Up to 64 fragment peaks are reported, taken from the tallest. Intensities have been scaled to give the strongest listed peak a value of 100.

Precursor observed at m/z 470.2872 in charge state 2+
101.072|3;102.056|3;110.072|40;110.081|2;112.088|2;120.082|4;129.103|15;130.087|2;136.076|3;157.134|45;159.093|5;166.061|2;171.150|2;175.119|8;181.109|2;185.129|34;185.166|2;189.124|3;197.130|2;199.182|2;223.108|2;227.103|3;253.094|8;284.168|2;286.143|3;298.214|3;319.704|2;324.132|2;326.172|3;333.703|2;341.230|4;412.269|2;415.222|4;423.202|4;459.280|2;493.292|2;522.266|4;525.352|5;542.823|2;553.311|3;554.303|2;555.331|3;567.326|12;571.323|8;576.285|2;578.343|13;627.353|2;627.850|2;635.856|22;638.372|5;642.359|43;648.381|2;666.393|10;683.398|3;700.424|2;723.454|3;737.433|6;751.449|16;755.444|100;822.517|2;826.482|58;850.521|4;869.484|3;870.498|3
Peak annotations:
immonium E: 102.056
immonium R-NH3: 112.088
a2: 157.134
b2: 185.129
y2: 189.124
int PE: 227.103
b3: 298.214
int PEV: 326.172
int LAR: 341.230
int ALAR: 412.269
y4: 415.222
b5: 525.352
y5-H2O: 553.311
y5: 571.323
y6: 642.359
a7: 723.454
y7-H2O: 737.433
b7: 751.449
y7: 755.444
y8: 826.482
b8: 850.521
Suggested sequence: LALARPEVA
Match probability: 99%
Modifications: none
Molecular formula: C42H74N12O12
Share of listed intensity explained: 62%
Bond coverage: 7 of 8
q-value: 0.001
Cleavage: one end was not made by the enzyme

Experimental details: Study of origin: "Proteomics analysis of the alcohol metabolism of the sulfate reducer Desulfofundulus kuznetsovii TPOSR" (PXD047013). The sample was obtained from Desulfofundulus sp. TPOSR. Sample details: strain: TPOSR (DSM 110707); genome: GCF_011393055.1; material: cells; treatment: lactate (20 mM) as electron donor; time: mid-exponential phase. Peptides were produced with trypsin as the protease. Fragmentation was carried out by HCD, with Orbitrap Exploris 480 as the instrument.